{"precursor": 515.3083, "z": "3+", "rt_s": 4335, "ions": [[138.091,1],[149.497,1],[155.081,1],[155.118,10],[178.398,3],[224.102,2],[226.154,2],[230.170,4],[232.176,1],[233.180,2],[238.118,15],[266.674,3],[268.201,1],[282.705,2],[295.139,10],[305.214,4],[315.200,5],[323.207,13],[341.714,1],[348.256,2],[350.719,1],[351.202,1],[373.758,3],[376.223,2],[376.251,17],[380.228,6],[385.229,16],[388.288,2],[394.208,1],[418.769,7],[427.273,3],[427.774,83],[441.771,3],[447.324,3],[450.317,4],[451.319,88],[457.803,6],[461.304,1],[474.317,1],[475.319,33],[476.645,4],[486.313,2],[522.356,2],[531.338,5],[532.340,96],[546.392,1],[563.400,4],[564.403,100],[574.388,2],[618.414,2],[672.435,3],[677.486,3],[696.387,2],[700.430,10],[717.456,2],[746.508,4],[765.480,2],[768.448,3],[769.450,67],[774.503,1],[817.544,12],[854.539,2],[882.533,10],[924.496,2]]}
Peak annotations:
m/z 451.319: y1+
m/z 564.403: y2+
m/z 282.705: y2++
m/z 677.486: y3+
m/z 376.251: b1+
m/z 475.319: b2+
m/z 532.340: b3+
m/z 700.430: b5+
m/z 546.392: y2-H2O+
m/z 746.508: y4-H3PO4+
m/z 373.758: y4-H3PO4++
m/z 817.544: y5-H3PO4+
m/z 457.803: y6-H3PO4++
m/z 486.313: y7-H3PO4++
m/z 769.450: b6-H3PO4+
m/z 882.533: b7-H3PO4+
m/z 348.256: a1+
m/z 447.324: a2+
m/z 672.435: a5+
m/z 155.081: internal GP
m/z 305.214: intact tag
Proposed sequence: [TMTpro]-AVGPAS[Phospho]ILK[TMTpro]
How sure: 99%
Modifications: a TMTpro tag on the N-terminus, phosphorylation on S6 and a TMTpro tag on K9
Elemental formula: C55[13C]14H121N12[15N]4O20P
Error: -0.1 ppm
Matched intensity: 66%
Measured neutral mass: 1542.903 Da
Order not shown by the fragments: P4-A5

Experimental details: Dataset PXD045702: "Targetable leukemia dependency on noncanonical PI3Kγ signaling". Derived from Homo sapiens. Sample details: extract: phosphopeptide enrichment (Fe-NTA). Peptides were generated by digestion with trypsin. Acquisition: HCD on Orbitrap Fusion Lumos.